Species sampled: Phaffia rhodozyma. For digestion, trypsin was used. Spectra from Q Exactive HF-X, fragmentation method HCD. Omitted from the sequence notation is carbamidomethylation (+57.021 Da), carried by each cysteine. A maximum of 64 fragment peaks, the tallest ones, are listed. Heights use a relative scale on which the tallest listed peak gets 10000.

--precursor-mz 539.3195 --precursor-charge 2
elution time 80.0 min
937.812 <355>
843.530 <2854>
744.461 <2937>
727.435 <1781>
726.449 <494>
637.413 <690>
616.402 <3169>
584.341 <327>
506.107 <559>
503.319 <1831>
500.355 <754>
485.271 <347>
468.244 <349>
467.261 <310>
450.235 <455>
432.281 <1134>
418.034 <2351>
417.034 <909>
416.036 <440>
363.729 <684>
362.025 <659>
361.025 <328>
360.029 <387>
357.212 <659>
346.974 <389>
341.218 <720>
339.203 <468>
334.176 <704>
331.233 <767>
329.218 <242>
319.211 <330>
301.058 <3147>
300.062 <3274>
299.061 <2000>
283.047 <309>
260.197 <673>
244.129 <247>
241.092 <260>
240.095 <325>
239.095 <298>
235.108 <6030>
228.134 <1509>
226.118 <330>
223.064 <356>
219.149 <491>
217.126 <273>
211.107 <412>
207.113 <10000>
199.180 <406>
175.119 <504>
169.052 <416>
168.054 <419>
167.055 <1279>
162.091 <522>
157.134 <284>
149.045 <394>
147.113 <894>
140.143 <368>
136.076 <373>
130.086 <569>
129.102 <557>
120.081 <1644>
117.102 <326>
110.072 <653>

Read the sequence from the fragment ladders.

In neutral form, the 2+ precursor at m/z 539.3195 has a mass of 1076.624 Da.

Take water plus a proton (19.018) as the start and read the y series from the C-terminus:
y1 147.113: +128.095 = K
y2 260.197: +113.084 = L/I
y3 331.233: +71.036 = A
y4 432.281: +101.048 = T
y5 503.319: +71.038 = A
y6 616.402: +113.083 = L/I
y7 744.461: +128.059 = Q
y8 843.530: +99.069 = V
From the final y ion to the whole peptide (MH+): 234.10 = a gap that could be A + Y, or F + S, or H + P

b ions read from the N-terminal end; the starting point is a proton (1.007):
b2 235.108: +234.101 = a gap that could be A + Y, or F + S, or H + P
b3 334.176: +99.068 = V

Sequence with mass gaps: {234.101}VQLATALK. Mass does not tell L from I, so L stands for either.

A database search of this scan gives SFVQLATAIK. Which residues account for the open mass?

234.101: SF, 234.100 by calculation
Its calculated mass is 1076.623 Da, and the precursor gives 1076.624.

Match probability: 0.99
Peak assignments: {"147.11": "y1", "260.20": "y2", "331.23": "y3", "432.28": "y4", "503.32": "y5", "616.40": "y6", "744.46": "y7", "843.53": "y8", "235.11": "b2", "334.18": "b3", "129.10": "y1-H2O", "130.09": "y1-NH3", "726.45": "y7-H2O", "727.44": "y7-NH3", "363.73": "y7-H2O++", "207.11": "a2", "226.12": "ATA-H2O internal", "228.13": "VQ internal", "244.13": "ATA internal", "341.22": "VQL internal", "357.21": "LATA internal", "120.08": "immonium F"}